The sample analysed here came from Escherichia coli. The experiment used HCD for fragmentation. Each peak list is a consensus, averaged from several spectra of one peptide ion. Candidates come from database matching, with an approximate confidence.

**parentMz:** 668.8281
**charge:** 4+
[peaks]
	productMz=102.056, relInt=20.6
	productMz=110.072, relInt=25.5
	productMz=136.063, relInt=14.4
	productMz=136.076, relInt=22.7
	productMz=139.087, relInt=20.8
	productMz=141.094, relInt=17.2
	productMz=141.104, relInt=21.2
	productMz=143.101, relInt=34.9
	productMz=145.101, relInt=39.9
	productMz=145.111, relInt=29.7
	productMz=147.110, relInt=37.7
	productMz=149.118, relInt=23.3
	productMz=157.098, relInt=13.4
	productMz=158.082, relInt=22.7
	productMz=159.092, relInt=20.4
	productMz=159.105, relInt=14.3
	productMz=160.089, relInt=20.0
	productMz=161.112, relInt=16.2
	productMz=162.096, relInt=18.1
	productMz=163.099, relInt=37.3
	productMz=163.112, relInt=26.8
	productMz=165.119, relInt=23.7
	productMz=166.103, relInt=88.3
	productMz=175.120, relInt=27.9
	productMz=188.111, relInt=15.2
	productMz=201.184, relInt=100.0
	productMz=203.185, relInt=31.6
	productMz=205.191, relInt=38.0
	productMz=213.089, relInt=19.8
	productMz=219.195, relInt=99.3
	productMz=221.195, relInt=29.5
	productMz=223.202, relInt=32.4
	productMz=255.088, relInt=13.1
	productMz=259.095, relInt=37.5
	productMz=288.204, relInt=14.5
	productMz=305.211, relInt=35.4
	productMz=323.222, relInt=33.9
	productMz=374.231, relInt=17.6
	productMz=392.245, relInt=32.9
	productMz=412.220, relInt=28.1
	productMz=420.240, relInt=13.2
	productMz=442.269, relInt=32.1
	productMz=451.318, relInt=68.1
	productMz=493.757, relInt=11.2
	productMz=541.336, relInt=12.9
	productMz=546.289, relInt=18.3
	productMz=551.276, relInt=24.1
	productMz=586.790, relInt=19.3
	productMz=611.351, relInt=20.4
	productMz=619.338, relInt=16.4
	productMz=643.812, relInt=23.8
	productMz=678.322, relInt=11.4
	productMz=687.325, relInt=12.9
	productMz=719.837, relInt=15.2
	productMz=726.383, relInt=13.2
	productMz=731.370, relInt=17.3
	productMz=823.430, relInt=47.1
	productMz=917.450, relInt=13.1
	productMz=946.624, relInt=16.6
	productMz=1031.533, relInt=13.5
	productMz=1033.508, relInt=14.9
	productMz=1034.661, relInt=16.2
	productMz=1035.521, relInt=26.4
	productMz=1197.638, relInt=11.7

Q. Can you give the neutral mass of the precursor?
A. It comes to 2671.283 Da, via (m/z − 1.00728) × 4.

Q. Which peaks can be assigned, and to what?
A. y1 at 451.32; y2 at 611.35; y3 at 726.38; y4 at 823.43; y4²⁺ at 412.22; b1 at 442.27; b2 at 541.34; b6²⁺ at 493.76; b7²⁺ at 551.28; b8²⁺ at 586.79; b9²⁺ at 643.81; b10²⁺ at 687.33; b10-H2O²⁺ at 678.32; imm E at 102.06; imm H at 110.07; intact tag at 305.21

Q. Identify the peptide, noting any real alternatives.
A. {"(itraq8)-HVANMEN(deam)ANSTEFVPDC(cam)K(itraq8)": "90%"}

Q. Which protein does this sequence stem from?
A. CTP synthase (pyrG, P0A7E5), residues 392 to 409.